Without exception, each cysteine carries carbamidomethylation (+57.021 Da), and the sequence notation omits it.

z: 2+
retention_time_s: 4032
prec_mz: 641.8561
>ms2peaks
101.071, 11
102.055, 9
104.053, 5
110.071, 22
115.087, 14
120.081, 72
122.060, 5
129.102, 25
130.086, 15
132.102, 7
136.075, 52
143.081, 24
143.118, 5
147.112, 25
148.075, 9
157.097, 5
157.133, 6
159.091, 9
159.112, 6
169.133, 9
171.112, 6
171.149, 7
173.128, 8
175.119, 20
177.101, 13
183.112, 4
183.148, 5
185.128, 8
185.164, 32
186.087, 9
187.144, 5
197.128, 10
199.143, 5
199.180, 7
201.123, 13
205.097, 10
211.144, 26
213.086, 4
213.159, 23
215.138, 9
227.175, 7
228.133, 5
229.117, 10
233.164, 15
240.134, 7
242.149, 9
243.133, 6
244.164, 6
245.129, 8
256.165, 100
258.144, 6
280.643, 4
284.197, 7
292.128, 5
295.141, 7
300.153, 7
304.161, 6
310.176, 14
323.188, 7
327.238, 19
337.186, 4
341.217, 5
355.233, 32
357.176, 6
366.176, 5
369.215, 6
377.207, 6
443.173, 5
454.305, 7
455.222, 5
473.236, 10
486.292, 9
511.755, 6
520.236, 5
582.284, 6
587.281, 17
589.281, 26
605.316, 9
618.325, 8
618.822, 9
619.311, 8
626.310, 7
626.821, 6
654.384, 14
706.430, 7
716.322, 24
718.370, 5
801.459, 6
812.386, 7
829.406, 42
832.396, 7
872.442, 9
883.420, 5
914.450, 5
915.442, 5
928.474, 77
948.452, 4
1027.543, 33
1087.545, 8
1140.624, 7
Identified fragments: 147.11 y1; 310.18 y2; 473.24 y3; 587.28 y4; 716.32 y5; 829.41 y6; 928.47 y7; 1027.54 y8; 1140.62 y9; 143.08 b2; 256.17 b3; 355.23 b4; 454.31 b5; 129.10 y1-H2O; 130.09 y1-NH3; 812.39 y6-NH3; 115.09 a2; 327.24 a4; 284.20 int. ALV; 357.18 int. LEN; 520.24 int. LENY; 102.06 E immonium; 136.08 Y immonium
Putative peptide: AALVVLENYYK, firm
Mods: none | Precursor error: +0.6 ppm | Share of listed intensity explained: 44% | Backbone bonds with an ion: 9 of 10 | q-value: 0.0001 | Protein: Vang-like protein 1 (VANGL1, Q8TAA9) | Observed mass: 1281.698 Da | Residues whose order the peaks leave open: none

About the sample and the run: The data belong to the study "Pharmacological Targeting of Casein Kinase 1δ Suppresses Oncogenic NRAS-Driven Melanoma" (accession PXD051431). Taxon: Homo sapiens. Experimental condition: material: cells; treatment: bait: FLAG-S-USP46; extract: tandem affinity purification (anti-FLAG then S-protein). Cleavage enzyme: trypsin. MS2 spectra: HCD, acquired on Q Exactive.